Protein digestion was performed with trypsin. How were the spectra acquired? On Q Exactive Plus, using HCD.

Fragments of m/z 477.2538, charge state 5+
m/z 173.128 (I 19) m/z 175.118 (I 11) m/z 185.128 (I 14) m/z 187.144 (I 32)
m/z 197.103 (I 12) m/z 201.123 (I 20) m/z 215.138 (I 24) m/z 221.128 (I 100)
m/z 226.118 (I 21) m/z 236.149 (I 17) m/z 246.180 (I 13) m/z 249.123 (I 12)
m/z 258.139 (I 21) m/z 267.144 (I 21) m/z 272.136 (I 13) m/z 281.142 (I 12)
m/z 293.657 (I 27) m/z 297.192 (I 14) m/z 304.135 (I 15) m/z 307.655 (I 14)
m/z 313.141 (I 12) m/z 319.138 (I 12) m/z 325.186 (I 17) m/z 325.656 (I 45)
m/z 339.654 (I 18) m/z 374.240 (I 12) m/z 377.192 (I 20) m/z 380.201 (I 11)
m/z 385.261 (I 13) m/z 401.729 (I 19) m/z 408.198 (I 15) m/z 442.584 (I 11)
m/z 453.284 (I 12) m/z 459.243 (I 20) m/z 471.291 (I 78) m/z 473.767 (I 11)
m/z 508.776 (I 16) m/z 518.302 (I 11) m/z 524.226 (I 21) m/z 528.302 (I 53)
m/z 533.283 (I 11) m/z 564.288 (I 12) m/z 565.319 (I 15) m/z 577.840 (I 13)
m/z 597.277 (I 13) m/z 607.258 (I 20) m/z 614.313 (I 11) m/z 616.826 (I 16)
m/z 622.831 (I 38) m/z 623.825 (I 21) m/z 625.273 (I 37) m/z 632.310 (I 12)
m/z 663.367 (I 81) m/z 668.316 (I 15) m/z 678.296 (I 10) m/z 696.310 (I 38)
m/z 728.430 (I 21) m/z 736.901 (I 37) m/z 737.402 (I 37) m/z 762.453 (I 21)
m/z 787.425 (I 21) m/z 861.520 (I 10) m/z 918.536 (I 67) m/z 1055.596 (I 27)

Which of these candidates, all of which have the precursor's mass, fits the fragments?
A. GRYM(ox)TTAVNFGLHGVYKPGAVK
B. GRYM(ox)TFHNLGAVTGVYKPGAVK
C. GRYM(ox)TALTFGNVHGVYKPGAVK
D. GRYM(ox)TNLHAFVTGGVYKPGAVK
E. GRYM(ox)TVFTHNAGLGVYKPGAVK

Select C (GRYM(ox)TALTFGNVHGVYKPGAVK). Counting the matched b and y ions gives 13 for A, 12 for B, 19 for C, 11 for D and 11 for E.

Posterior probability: 99%
Peaks accounted for: 185.13 AL internal; 187.14 LT-CO internal; 197.10 b2-NH3; 215.14 LT internal; 221.13 TF-CO internal; 226.12 PGA internal; 236.15 y5(2+); 246.18 y2; 249.12 TF internal; 304.14 b5-H2O(2+); 313.14 b5(2+); 319.14 FGN internal; 325.19 PGAV internal; 339.65 b6-H2O(2+); 374.24 y4; 377.19 b3; 408.20 GNVH internal; 442.58 y13(3+); 471.29 y5; 524.23 b4; 528.30 y10(2+); 577.84 y11(2+); 597.28 a5; 607.26 b5-H2O; 625.27 b5; 632.31 b6-CH4SO; 663.37 y13(2+); 668.32 a6; 678.30 b6-H2O; 696.31 b6; 736.90 y14(2+); 737.40 y14(2+) isotope; 762.45 y7; 787.43 y15(2+); 861.52 y8; 918.54 y9; 1055.60 y10